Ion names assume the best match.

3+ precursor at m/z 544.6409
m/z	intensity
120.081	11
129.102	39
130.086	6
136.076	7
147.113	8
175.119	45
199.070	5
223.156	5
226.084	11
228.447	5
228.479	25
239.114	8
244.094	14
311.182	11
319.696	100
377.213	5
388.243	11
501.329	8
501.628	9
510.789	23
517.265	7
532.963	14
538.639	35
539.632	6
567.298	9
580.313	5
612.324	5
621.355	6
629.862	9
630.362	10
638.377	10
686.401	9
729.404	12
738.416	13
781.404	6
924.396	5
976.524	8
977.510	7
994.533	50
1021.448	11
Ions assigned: 175.119: y(1) +R, 388.243: y(3) +GR, 501.329: y(4) +L, 319.696: y(5)^2+ +H, 377.213: y(6)^2+ +D, 510.789: y(9)^2+ +PGI, 501.628: y(13)^3+, 244.094: b(2) +EN, 994.533: b(9), 729.404: b(13)^2+, 621.355: y(5)-17, 311.182: y(5)-17^2+, 629.862: y(11)-17^2+, 686.401: y(12)-17^2+, 226.084: b(2)-18, 976.524: b(9)-18, 977.510: b(9)-17, 538.639: parent-18^3+, 630.362: y(11)-17^2+ M+1
ID: ENLVRPGIDHLGRR, probability 0.99
PTMs: none | Calculated mass: 1630.9016 Da | Explained intensity: 65% | Bonds covered: 8 of 13 | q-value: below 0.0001 | From protein: SR-related and CTD-associated factor 8 (SCAF8, Q9UPN6) | Residues: 1069-1082 | Precursor neutral mass: 1630.901 Da

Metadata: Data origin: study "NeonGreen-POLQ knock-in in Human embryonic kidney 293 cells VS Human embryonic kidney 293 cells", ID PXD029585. Derived from Homo sapiens. Conditions of this sample: strain: HEK-293T; material: nuclear extract; extract: mNeonGreen-Trap immunoprecipitation. Peptides were generated by digestion with trypsin. Fragment spectra were generated by HCD and measured on Orbitrap Exploris 480.